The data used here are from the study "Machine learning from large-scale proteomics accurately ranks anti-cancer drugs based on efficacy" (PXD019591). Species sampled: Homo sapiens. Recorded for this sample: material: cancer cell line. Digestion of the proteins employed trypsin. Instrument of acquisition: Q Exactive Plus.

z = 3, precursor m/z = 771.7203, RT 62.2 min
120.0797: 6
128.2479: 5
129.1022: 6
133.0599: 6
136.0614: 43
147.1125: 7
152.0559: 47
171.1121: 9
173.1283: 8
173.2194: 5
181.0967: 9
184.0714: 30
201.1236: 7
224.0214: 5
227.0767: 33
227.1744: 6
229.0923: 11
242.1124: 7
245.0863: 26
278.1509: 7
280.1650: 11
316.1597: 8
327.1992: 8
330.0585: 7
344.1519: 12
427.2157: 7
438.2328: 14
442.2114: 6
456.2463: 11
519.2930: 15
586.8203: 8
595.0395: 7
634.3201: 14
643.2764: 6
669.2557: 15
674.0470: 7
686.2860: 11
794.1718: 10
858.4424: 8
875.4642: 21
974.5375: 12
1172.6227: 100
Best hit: (+43.01)-SNVNNNPGSITPTVELNGLAMK
Assignment confidence: weak, 40%
Lower-ranked matches: other (weak, 60%)
Precursor neutral mass: 2312.139 Da
Interpreted peaks:
  1172.6227 y11
  227.0767 b2-H2O
  245.0863 b2
  875.4642 y8
  669.2557 b6-NH3
  519.2930 y5
  438.2328 y8 2+
  344.1519 b3
  974.5375 y9
  456.2463 internal VELN
  229.0923 internal NN
  686.2860 b6
  171.1121 internal GL
  173.1283 internal SI-CO
  586.8203 y11 2+
  858.4424 y8-NH3
  316.1597 a3
  278.1509 y2
  147.1125 y1
  242.1124 internal PGS
  201.1236 internal SI
  427.2157 internal PTVE
  129.1022 y1-H2O